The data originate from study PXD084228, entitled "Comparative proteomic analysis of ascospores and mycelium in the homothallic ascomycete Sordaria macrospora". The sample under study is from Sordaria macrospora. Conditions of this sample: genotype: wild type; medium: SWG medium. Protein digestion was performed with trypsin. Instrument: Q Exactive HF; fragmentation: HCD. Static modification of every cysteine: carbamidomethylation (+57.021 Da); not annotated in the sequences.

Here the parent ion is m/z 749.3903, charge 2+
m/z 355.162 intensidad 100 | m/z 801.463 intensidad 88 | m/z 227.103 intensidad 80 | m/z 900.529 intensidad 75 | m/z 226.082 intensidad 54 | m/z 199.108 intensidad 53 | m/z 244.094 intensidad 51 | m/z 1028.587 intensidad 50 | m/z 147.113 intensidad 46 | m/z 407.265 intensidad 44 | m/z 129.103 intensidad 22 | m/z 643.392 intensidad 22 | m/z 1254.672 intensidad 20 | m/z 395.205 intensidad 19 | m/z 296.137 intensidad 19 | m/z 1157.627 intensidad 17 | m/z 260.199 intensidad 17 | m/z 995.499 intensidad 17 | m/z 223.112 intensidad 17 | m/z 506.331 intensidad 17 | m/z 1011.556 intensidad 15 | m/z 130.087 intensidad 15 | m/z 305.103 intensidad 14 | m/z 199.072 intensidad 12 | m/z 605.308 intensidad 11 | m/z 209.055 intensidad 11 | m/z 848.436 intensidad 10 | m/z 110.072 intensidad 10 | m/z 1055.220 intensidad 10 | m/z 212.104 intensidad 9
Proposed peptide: ENPEQVSAHVFLK
ID confidence: 99%
Modifications: none; Elemental formula: C67H104N18O21; Precursor error: +2.5 ppm; Explained intensity: 89%; Protein match: nitric oxide dioxygenase (SMACR_05696, A0A8S8ZP45); Order not shown by the fragments: E1-N2, S7-A8
Ion assignments:
m/z 147.113: y1
m/z 260.199: y2
m/z 407.265: y3
m/z 506.331: y4
m/z 643.392: y5
m/z 801.463: y7
m/z 900.529: y8
m/z 1028.587: y9
m/z 1157.627: y10
m/z 1254.672: y11
m/z 244.094: b2
m/z 129.103: y1-H2O
m/z 130.087: y1-NH3
m/z 1011.556: y9-NH3
m/z 226.082: b2-H2O
m/z 199.108: internal-PE-CO
m/z 212.104: internal-NP
m/z 227.103: internal-PE
m/z 296.137: internal-SAH
m/z 355.162: internal-PEQ
m/z 395.205: internal-VSAH
m/z 110.072: imm. H